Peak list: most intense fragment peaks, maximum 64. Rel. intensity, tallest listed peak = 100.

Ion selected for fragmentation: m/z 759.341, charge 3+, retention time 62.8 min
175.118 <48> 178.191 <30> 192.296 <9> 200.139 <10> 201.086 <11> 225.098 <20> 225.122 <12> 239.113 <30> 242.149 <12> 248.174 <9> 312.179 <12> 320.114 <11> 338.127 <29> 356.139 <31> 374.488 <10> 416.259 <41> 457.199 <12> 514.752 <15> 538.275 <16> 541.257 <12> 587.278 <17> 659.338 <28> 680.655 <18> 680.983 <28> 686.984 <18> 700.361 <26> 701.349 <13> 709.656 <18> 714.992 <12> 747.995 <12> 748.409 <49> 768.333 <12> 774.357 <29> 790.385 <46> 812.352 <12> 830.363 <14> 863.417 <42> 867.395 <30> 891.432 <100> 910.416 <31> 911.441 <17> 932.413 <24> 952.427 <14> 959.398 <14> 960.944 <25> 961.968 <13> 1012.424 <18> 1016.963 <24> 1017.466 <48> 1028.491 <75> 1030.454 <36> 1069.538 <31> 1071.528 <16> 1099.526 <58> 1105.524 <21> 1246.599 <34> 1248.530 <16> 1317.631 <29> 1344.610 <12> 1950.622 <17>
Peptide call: MSHTSGSAAEAFAHTMQDLQR [secure]
Modified residues: none | Monoisotopic mass: 2275.0110 Da | Matched intensity: 50% | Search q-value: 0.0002 | From protein: Retinol-binding protein 3 (RBP3, P10745) | Species: Homo sapiens | Specificity: one end was not made by the enzyme | Order not shown by the fragments: M1-H3, S5-E10, Q17-D18, L19-Q20
Ions assigned: 175.118 [y1+ +R], 416.259 [y3+ +LQ], 659.338 [y5+ +QD], 790.385 [y6+ +M], 891.432 [y7+ +T], 1028.491 [y8+ +H], 514.752 [y8++], 1099.526 [y9+ +A], 1246.599 [y10+ +F], 1317.631 [y11+ +A], 910.416 [y17++], 960.944 [y18++ +T], 356.139 [b3+ +MSH], 959.398 [b10+], 1248.530 [b13+ +AFA], 541.257 [y9-H2O++], 952.427 [y18-NH3++], 338.127 [b3-H2O+], 1012.424 [b11-H2O+], 201.086 [int. AE], 225.098 [int. SH], 239.113 [int. HT], 242.149 [int. LQ]

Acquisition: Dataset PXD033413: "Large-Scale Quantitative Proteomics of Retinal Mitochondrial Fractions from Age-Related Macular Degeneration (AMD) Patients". This one is from Homo sapiens. Sample details: material: retinal pigment epithelium, organelle-enriched fraction; clinical group: early AMD (Minnesota Grading System stage 2). Proteins were digested with trypsin. What were the spectra measured on? Orbitrap Fusion Lumos.